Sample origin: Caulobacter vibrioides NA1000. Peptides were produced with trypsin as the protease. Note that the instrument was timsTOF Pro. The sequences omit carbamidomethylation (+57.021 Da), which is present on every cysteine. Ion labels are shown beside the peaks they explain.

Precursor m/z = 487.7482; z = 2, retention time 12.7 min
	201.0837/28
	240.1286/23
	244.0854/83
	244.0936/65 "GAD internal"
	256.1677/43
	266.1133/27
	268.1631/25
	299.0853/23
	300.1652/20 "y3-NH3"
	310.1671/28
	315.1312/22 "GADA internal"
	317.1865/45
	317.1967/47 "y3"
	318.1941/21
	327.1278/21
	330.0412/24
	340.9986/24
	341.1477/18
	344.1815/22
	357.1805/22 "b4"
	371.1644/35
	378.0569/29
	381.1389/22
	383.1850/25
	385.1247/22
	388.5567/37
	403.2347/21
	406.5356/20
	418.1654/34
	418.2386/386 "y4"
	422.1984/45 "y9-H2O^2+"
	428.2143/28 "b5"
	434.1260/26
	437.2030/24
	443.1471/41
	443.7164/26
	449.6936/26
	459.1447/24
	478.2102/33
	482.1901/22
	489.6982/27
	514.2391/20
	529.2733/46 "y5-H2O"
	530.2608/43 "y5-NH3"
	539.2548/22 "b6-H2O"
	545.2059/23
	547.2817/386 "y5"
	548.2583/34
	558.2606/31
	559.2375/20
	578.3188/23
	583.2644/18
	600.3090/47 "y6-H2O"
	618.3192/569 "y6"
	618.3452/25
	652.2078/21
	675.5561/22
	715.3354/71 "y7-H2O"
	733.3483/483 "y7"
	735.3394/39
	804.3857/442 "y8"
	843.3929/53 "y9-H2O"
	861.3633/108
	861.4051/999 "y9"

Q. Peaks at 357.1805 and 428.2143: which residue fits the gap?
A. Observed difference: 71.0338. Matching residue: alanine (A). Residue mass: 71.0371.

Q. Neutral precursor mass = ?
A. Applying (m/z − 1.00728) × 2 yields 973.482 Da.

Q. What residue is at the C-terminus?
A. It is arginine (R).

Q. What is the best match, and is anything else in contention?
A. LGADAETAAR
Confidence: firm